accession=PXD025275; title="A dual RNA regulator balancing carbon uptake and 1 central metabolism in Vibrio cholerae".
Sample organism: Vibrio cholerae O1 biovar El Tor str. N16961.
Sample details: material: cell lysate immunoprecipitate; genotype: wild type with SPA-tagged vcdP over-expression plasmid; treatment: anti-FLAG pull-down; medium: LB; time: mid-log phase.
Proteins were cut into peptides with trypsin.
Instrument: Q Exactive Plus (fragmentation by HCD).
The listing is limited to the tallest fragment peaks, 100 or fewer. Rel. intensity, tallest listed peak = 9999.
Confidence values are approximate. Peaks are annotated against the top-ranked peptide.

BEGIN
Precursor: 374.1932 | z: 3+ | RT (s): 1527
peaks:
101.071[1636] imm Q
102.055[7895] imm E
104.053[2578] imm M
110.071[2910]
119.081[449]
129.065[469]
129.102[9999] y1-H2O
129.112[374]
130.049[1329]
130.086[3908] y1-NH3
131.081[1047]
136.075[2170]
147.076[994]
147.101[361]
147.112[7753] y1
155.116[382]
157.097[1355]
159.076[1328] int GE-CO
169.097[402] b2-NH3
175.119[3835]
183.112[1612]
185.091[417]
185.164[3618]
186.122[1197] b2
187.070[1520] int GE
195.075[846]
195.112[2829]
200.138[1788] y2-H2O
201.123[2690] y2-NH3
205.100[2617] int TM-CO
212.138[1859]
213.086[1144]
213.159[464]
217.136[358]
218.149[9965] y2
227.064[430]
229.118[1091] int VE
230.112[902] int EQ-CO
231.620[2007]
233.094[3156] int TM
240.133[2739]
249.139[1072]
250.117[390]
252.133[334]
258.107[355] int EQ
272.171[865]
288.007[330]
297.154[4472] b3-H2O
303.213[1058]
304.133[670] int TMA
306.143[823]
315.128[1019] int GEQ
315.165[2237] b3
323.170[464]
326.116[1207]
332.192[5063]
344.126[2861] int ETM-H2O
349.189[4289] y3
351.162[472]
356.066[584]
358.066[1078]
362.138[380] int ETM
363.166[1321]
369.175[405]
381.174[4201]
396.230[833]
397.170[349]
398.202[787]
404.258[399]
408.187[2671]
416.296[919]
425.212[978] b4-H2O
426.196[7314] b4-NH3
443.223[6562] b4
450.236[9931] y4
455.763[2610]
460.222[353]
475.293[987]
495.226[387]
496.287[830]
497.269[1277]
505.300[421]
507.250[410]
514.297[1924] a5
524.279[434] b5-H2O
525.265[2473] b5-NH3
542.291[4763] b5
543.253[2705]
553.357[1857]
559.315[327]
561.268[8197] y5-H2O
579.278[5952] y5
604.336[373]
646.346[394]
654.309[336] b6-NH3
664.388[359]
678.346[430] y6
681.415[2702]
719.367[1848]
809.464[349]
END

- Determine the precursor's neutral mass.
  Result 1119.558 Da; calc: (m/z − 1.00728) × 3.

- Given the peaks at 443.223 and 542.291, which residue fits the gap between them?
  It works out to 99.068, which fits valine (V) (residue mass 99.068).

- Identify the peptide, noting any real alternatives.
  KGEQVETMAK
Confidence: 99%

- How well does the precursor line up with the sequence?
  Calculation gives m/z 374.1937, hence an error of -1.5 ppm.

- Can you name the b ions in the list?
  b2, b3, b4 and b5.

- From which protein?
  DNA-binding protein H-NS-like N-terminal domain-containing protein (VC_0070, Q9KVR9), residues 66 to 75.

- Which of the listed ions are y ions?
  y1, y2, y3, y4, y5 and y6.